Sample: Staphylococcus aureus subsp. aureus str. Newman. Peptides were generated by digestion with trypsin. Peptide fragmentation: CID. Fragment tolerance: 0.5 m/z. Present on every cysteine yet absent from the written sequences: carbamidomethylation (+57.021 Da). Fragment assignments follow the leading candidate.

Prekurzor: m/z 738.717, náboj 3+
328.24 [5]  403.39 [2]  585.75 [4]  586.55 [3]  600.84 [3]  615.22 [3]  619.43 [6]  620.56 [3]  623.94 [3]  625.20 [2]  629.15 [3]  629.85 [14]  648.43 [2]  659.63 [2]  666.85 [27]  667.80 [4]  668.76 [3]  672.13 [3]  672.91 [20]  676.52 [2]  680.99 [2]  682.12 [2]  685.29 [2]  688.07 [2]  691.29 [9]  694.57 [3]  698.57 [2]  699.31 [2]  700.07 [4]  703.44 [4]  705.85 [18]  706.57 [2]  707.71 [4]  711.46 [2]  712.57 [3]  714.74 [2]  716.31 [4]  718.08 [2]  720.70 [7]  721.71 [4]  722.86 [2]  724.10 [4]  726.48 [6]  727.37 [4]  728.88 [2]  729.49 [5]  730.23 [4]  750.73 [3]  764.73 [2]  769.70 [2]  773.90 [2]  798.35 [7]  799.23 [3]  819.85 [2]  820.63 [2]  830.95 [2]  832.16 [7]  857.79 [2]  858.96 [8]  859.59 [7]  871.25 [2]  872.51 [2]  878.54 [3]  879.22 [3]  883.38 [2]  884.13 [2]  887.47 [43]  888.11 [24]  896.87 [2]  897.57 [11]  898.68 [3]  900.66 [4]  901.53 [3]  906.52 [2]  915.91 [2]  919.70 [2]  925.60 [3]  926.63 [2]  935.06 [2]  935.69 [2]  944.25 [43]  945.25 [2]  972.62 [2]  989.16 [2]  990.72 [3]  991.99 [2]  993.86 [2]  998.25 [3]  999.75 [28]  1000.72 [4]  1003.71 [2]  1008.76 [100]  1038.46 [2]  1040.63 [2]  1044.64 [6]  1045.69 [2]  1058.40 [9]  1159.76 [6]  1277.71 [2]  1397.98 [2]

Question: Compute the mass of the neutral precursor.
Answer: Taking the proton mass 1.00728 off the m/z and then multiplying by 3 gives 2213.129 Da.

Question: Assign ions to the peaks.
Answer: b3 (328.24) | y3 (403.39) | y5 (619.43) | y5 M+1 (620.56) | y16+++ (629.85) | y17-H2O+++ (666.85) | y17+++ (672.91) | y11++ or y18+++ (705.85) | y15++ (887.47) | y7 (897.57) | y7 M+1 (898.68) | b9 (919.70) | y16++ (944.25) | y17-H2O++ (999.75) | y17++ (1008.76) | y8 (1044.64) | y8 M+1 (1045.69) | y18++ (1058.40) | y9 (1159.76)

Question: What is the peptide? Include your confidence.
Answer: VVEIGGIK[Label:13C(6)15N(2)]DK[Label:13C(6)15N(2)]DFYDSETFK[Label:13C(6)15N(2)]
Posterior probability: 99%
Close rivals: none in contention